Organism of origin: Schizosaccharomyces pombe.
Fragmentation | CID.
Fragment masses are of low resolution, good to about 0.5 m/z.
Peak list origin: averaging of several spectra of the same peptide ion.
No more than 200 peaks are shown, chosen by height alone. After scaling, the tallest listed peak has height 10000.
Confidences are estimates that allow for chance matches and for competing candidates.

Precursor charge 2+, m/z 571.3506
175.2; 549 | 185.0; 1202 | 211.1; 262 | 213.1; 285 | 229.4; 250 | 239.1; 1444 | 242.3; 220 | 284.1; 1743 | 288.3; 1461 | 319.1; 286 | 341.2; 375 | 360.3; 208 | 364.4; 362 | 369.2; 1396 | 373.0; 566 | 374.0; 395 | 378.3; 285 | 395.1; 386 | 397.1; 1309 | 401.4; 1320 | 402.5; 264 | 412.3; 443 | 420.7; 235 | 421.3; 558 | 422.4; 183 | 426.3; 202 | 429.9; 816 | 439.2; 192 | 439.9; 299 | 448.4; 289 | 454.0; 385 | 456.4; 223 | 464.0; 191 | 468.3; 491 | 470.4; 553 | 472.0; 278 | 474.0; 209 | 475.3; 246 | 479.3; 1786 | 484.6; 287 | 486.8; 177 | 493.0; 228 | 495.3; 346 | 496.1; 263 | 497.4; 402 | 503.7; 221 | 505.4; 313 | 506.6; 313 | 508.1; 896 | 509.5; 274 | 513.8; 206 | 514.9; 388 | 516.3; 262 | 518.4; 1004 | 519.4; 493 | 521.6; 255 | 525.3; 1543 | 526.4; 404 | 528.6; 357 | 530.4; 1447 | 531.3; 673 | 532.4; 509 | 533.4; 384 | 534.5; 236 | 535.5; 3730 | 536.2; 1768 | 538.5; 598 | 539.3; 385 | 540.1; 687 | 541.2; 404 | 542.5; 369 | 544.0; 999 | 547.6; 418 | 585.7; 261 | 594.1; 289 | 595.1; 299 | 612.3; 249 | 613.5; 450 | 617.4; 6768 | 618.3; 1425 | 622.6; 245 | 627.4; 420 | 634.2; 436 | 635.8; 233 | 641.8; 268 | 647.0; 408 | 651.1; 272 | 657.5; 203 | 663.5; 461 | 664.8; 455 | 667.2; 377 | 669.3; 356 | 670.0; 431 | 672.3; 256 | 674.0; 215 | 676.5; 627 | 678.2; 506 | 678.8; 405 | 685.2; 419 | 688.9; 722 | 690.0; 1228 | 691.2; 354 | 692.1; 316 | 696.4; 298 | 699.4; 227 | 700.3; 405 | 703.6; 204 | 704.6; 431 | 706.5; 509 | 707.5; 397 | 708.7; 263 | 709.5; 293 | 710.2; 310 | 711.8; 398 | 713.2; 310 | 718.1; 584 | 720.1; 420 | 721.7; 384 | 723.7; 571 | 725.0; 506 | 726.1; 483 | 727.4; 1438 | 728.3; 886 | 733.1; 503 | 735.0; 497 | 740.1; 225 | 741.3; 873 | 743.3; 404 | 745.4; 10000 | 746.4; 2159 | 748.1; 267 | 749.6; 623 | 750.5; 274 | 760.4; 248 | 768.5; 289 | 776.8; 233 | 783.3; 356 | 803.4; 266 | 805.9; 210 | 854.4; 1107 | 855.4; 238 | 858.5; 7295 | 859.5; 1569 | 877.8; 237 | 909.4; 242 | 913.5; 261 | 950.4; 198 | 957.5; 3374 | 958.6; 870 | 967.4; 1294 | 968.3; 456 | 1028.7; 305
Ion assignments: 175.2 -> y1; 288.3 -> y2; 401.4 -> y3; 530.4 -> y4; 617.4 -> y5; 745.4 -> y6; 858.5 -> y7; 429.9 -> y7(2+); 957.5 -> y8; 479.3 -> y8(2+); 185.0 -> b2; 284.1 -> b3; 397.1 -> b4; 525.3 -> b5; 612.3 -> b6; 741.3 -> b7; 854.4 -> b8; 967.4 -> b9; 727.4 -> y6-H2O; 369.2 -> a4; 402.5 -> y3+i; 526.4 -> b5+i; 531.3 -> y4+i; 618.3 -> y5+i; 728.3 -> y6-H2O+i; 746.4 -> y6+i; 855.4 -> b8+i; 859.5 -> y7+i; 958.6 -> y8+i; 968.3 -> b9+i
Candidate: LAVIQSEIIR
Match confidence: 99%
Modifications: none; Calculated monoisotopic mass: 1140.6867 Da; Intensity explained: 52%; Protein: Porphobilinogen deaminase (hem3, Q09899); Residues: 16-25; Species: Schizosaccharomyces pombe; Stretches of unproven order: L1-A2